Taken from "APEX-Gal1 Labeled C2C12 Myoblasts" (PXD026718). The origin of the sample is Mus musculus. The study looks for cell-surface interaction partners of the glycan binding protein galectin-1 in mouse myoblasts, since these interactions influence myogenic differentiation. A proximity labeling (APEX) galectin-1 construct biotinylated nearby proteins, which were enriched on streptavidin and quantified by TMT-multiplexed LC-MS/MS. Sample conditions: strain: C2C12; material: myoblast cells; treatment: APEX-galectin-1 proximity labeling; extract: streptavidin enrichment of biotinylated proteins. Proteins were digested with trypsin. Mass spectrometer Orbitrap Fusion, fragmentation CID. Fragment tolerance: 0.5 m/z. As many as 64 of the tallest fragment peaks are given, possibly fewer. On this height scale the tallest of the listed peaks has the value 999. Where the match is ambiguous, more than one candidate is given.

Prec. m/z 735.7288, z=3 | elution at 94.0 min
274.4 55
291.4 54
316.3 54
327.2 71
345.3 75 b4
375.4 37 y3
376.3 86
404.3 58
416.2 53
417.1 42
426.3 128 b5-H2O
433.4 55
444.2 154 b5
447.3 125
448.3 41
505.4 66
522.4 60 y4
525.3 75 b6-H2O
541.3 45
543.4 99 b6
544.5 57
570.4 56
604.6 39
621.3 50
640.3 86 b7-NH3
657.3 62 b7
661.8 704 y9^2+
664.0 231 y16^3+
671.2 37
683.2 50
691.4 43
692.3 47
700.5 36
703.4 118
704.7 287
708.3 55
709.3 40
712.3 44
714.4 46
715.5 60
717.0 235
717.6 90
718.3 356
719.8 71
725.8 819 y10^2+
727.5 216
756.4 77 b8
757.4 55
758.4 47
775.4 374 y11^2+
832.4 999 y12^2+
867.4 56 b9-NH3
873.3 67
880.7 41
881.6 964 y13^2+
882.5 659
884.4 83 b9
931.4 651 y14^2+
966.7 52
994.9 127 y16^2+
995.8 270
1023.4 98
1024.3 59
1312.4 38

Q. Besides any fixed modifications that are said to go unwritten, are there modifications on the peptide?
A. Yes, this peptide carries a TMT 6/10/11-plex tag on K13.

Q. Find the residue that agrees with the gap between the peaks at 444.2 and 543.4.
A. The spacing comes out at 99.2. That corresponds to valine (V), residue mass 99.1.

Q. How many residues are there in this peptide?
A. Residues: 18.

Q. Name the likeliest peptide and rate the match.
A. SEGAVVNVQPTDK[TMT6plex]EFTVR
Reliability: 99%

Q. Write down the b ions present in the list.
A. b4, b5, b6, b7, b8 and b9.

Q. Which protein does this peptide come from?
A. Immunoglobulin superfamily member 3 (Igsf3, Q6ZQA6), residues 267 to 284.